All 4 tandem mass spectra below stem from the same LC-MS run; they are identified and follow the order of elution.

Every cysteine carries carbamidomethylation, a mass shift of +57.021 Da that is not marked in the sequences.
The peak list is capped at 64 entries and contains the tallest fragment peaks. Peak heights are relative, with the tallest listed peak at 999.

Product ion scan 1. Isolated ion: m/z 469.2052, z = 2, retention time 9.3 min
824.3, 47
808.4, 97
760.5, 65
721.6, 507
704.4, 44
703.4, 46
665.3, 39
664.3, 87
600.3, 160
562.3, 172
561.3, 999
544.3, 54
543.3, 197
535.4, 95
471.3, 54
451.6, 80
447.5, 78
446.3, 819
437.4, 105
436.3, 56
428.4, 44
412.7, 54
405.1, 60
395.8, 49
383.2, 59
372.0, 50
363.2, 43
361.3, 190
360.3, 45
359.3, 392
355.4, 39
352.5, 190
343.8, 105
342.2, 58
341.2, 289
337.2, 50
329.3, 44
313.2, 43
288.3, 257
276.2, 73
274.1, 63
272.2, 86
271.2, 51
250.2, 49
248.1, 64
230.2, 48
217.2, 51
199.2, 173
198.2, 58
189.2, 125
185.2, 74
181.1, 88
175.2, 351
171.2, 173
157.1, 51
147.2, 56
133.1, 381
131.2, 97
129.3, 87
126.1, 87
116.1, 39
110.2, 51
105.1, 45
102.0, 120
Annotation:
175.2 → y1 +R
288.3 → y2 +L
359.3 → y3 +A
446.3 → y4 +S
561.3 → y5 +D
721.6 → y6 +C
361.3 → y6^2+
808.4 → y7 +S
217.2 → b2 +ES
157.1 → y1-H2O
271.2 → y2-NH3
341.2 → y3-H2O
428.4 → y4-H2O
543.3 → y5-H2O
272.2 → y5-H2O^2+
703.4 → y6-H2O
352.5 → y6-H2O^2+
199.2 → b2-H2O
102.0 → a1
189.2 → a2
360.3 → y3 isotope
447.5 → y4 isotope
562.3 → y5 isotope
Candidates: {"ESCDSALR": 0.98}

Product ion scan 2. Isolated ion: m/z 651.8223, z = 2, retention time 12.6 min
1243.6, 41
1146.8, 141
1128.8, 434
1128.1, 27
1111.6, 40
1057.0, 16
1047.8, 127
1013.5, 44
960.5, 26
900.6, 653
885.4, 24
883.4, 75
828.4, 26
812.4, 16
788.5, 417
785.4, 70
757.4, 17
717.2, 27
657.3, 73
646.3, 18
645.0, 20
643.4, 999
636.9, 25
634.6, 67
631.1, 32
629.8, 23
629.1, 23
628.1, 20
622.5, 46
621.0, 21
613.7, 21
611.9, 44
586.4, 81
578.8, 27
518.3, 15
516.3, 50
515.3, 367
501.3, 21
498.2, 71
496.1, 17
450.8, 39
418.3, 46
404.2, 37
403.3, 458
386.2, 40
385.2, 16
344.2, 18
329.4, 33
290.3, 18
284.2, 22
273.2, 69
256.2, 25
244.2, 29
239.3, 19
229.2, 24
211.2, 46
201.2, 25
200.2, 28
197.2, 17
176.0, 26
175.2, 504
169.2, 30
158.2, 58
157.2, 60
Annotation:
175.2 → y1 +R
290.3 → y2 +D
403.3 → y3 +L
518.3 → y4 +D
788.5 → y7 +AAQ
960.5 → y9 +GD
1047.8 → y10 +S
1146.8 → y11 +V
256.2 → b2 +RV
515.3 → b5 +SGD
586.4 → b6 +A
657.3 → b7 +A
785.4 → b8 +Q
900.6 → b9 +D
1013.5 → b10 +L
1128.8 → b11 +D
157.2 → y1-H2O
273.2 → y2-NH3
501.3 → y4-NH3
885.4 → y8-H2O
239.3 → b2-NH3
498.2 → b5-NH3
883.4 → b9-NH3
1111.6 → b11-NH3
404.2 → y3 isotope
516.3 → b5 isotope
Candidates: {"RVSGDAAQDLDR": 0.99}

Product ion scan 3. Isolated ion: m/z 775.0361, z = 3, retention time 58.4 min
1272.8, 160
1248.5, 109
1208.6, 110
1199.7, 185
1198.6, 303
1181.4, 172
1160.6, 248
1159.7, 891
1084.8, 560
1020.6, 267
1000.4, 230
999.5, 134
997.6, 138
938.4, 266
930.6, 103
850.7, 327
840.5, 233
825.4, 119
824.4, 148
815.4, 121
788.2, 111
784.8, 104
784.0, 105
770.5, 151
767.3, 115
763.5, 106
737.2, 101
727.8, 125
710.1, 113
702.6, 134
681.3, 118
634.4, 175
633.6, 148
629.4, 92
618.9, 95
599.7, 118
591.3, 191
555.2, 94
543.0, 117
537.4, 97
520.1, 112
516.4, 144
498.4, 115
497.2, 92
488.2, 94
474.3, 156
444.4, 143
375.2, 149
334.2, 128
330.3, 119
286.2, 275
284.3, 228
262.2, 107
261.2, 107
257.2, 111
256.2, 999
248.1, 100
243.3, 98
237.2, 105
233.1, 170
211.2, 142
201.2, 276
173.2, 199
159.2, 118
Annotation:
767.3 → y7
824.4 → y8 +G
938.4 → y9 +N
1198.6 → y11 +PY
599.7 → y11^2+
681.3 → y12^2+ +Y
997.6 → y17^2+
201.2 → b2 +SL
330.3 → b3 +E
516.4 → b4 +W
629.4 → b5 +I
173.2 → a2
159.2 → imm W
1199.7 → y11 isotope
Candidates: {"SLEWIGYIYPYNGGTGYNQK": 0.99}

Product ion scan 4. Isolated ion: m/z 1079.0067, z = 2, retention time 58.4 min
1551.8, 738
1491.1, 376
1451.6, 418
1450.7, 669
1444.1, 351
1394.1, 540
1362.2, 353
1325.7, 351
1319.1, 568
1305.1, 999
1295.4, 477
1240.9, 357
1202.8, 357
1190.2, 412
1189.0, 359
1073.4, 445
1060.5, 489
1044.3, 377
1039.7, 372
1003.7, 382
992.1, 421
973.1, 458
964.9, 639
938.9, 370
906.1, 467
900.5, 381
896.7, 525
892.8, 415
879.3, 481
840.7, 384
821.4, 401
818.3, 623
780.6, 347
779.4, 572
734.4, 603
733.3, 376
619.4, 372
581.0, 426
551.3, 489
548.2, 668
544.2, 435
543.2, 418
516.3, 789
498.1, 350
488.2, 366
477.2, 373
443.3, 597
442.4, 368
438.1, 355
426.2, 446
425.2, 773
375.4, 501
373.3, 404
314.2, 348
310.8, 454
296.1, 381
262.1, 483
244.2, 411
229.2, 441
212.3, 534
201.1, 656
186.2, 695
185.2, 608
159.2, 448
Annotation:
375.4 → y3 +VEK
488.2 → y4 +I
619.4 → y5 +M
818.3 → y7 +AQ
1450.7 → y13
1551.8 → y14 +T
973.1 → y17^2+ +TEY
314.2 → b3 +DPT
443.3 → b4 +E
296.1 → b3-H2O
425.2 → b4-H2O
185.2 → a2
1451.6 → y13 isotope
Candidates: {"DPTEYTGPESYVAQMIVEK": 0.99}

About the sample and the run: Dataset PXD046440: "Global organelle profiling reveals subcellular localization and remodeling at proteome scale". The study's record names Homo sapiens and Human coronavirus OC43. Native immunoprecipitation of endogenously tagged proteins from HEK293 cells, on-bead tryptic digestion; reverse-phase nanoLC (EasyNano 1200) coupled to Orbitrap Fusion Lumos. Experimental condition: strain: HEK293; material: cells. Protein cleavage by trypsin. Peptides were fragmented with HCD and the spectra were recorded on Orbitrap Fusion Lumos. Expect fragment mass errors of up to 0.5 m/z.